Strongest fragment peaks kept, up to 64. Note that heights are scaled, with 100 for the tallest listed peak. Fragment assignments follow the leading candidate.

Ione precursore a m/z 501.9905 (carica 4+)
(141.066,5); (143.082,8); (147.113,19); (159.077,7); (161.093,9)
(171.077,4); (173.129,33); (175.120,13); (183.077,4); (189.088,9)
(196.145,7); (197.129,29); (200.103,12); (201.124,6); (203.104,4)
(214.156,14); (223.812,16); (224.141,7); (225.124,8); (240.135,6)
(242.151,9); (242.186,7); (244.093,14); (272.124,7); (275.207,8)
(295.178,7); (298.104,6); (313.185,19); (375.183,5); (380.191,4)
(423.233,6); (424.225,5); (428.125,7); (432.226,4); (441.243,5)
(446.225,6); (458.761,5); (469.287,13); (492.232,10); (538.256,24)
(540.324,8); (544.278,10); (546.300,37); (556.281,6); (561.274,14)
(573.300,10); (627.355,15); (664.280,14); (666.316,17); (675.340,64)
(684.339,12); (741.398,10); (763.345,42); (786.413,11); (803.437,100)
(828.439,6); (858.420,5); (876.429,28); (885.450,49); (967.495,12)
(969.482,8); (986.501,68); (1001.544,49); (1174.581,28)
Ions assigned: y1+ = 147.113 | a2+ = 214.156 | b2-H2O+ = 224.141 | b2-NH3+ = 225.124 | b2+ = 242.151 | y2+ = 275.207 | b3-H2O+ = 295.178 | b3+ = 313.185 | b4-H2O+ = 423.233 | b4-NH3+ = 424.225 | b4+ = 441.243 | y4+ = 469.287 | b5-H2O+ = 538.256 | y5+ = 540.324 | y11++ = 544.278 | y6+ = 627.355 | b6-H2O+ = 666.316 | b6+ = 684.339 | y7+ = 741.398 | y8+ = 828.439 | y9+ = 885.450 | y10-NH3+ = 969.482 | y10+ = 986.501 | y12+ = 1174.581
Candidates: {"QLAQDQM(+15.99)STTGSNSAGHKK": "very strong"}
Modified residues: oxidation on M7
Precursor mass error: -0.1 ppm
From protein: Clustered mitochondria protein 1 (CLU1, Q03690)
Location: 1211-1229
Neutral mass: 2003.933 Da

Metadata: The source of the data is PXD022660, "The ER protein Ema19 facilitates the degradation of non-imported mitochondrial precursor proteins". Species in the dataset: Chlamydomonas reinhardtii and Saccharomyces cerevisiae. Sample conditions: material: cell lysate; medium: full medium with 2% glucose; extract: GFP-Trap co-immunoprecipitation, on-bead tryptic digest. Proteins were cut into peptides with trypsin. Recorded on Q Exactive HF. Peaks come from MaxQuant's processed lists, in which most multiply charged fragments are given as 1+.